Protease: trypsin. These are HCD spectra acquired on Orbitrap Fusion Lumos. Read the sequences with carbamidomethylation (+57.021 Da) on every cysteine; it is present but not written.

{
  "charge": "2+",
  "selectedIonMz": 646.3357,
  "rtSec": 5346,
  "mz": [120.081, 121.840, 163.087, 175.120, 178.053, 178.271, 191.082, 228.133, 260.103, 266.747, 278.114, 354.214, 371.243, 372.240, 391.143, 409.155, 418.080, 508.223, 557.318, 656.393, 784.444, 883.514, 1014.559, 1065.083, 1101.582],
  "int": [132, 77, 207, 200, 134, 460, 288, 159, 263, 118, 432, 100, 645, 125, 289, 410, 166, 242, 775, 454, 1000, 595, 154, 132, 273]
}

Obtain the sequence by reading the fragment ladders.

Given a precursor m/z of 646.3357 and a charge of 2+, the neutral mass equals 1290.657 Da.

y series read C-terminus first; origin at water plus a proton (19.018):
y1 175.120: +156.102 = R
y3 371.243: +196.123 = possibly P + V (order not shown)
y4 557.318: +186.075 = W
y5 656.393: +99.075 = V
y6 784.444: +128.051 = Q
y7 883.514: +99.070 = V
y8 1014.559: +131.045 = M
y9 1101.582: +87.023 = S
Beyond the last y ion, up to the whole peptide (MH+): 190.08 = F with the terminal +43.01

b ladder as read from the N-terminus, with a proton (1.007) as the base:
b1 191.082: +190.075 = F with the terminal +43.01
b2 278.114: +87.032 = S
b3 409.155: +131.041 = M
b4 508.223: +99.068 = V

These steps get as far as [Carbamyl]-FSMVQVW[196.123]R, leaving the gaps open.

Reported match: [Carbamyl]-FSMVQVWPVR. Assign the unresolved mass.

PV accounts for the 196.123 gap (calc. 196.121).
Its calculated mass is 1290.654 Da, and the precursor gives 1290.657.

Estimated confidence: good, 90%
Peak assignments:
120.081 → imm(F)
163.087 → a1
175.120 → y1
191.082 → b1
228.133 → int VQ
260.103 → b2-H2O
278.114 → b2
354.214 → y3-NH3
371.243 → y3
391.143 → b3-H2O
409.155 → b3
508.223 → b4
557.318 → y4
656.393 → y5
784.444 → y6
883.514 → y7
1014.559 → y8
1101.582 → y9